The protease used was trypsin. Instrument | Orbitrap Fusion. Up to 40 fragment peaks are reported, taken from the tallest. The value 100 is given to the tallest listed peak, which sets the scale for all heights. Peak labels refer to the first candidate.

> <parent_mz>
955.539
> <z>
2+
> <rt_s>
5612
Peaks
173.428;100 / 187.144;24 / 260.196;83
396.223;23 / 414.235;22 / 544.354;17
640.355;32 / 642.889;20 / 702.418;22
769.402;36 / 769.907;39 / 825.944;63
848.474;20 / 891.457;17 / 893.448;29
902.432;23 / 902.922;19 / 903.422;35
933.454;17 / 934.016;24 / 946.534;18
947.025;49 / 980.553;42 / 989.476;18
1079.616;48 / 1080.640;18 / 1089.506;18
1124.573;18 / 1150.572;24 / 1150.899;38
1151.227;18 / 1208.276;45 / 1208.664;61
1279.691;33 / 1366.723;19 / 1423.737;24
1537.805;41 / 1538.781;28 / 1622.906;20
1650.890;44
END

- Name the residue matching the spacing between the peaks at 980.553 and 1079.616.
  They sit 99.063 apart, and that matches valine (V) (residue mass 99.068).

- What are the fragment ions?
  y_2 at 260.196; b_17++ at 825.944; b_12 at 1208.664; p-NH3++ at 947.025; b_11 at 1079.616; b_17 at 1650.890; b_10 at 980.553; b_16 at 1537.805; b_16++ M+1 at 769.907; b_16++ at 769.402; b_13 at 1279.691; b_13++ at 640.355; b_15 at 1423.737; a_2 at 187.144; b_5-H2O at 396.223; b_5 at 414.235; y_7 at 702.418; y_12++ at 642.889; y_17++ at 848.474; b_14 at 1366.723; p-H2O++ at 946.534; y_5 at 544.354

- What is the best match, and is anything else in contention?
  TLGAAPDRVVVEASGNIIK - firm, 99%

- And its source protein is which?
  UPF0597 protein ABID13_002835 (ABID13_002835, A0A3E2VS49, Enterocloster citroniae), residues 41 to 59.

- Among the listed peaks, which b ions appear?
  b5, b10, b11, b12, b13, b14, b15, b16 and b17.

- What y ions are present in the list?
  y2, y5, y7, y12 and y17.

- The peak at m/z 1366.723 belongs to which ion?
  m/z 1366.723 is labelled b_14, which refers to the first 14 residues (TLGAAPDRVVVEAS), charge 1+.